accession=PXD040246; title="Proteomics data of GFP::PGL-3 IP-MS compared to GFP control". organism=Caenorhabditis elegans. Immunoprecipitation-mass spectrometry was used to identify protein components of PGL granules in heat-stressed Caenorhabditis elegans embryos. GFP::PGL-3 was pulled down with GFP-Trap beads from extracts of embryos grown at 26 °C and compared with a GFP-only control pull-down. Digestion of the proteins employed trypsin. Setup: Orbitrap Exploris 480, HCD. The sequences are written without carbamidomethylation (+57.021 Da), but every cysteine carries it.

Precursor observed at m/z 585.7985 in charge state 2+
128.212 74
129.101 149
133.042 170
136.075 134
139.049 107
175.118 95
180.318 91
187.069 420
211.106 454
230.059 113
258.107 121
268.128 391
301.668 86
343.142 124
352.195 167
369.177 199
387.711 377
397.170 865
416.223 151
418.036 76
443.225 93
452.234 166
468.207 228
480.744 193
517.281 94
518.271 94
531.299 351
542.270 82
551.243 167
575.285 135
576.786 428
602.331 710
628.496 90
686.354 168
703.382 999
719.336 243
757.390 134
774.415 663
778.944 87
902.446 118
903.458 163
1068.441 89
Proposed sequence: ID[Dehydrated]GEATANNRK, probability 0.85
Chemical formula: C47H79N17O18
Precursor mass error: +3.0 ppm
Matched intensity: 78%
Cleavages seen: 6 of 10
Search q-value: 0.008
Protein: Activator of Hsp90 ATPase AHSA1-like N-terminal domain-containing protein (ahsa-1, Q93168)
Position in protein: 64-74
Precursor neutral mass: 1169.582 Da
Order not fixed by the main ion series: I1-D2, N8-K11
Fragment annotation:
128.212 74 ?
129.101 149 y(1)-H2O
133.042 170 ?
136.075 134 ?
139.049 107 ?
175.118 95 ?
180.318 91 ?
187.069 420 GE internal
211.106 454 b(2)
230.059 113 ?
258.107 121 GEA internal
268.128 391 b(3)
301.668 86 y(5)++
343.142 124 ?
352.195 167 y(6)++
369.177 199 a(4)
387.711 377 y(7)++
397.170 865 b(4)
416.223 151 ?
418.036 76 ?
443.225 93 y(8)-H2O++
452.234 166 y(8)++
468.207 228 b(5)
480.744 193 y(9)++
517.281 94 ?
518.271 94 ?
531.299 351 y(4)
542.270 82 ?
551.243 167 b(6)-H2O
575.285 135 ?
576.786 428 prec-H2O++
602.331 710 y(5)
628.496 90 ?
686.354 168 y(6)-NH3
703.382 999 y(6)
719.336 243 ?
757.390 134 y(7)-NH3
774.415 663 y(7)
778.944 87 ?
902.446 118 ?
903.458 163 y(8)
1068.441 89 ?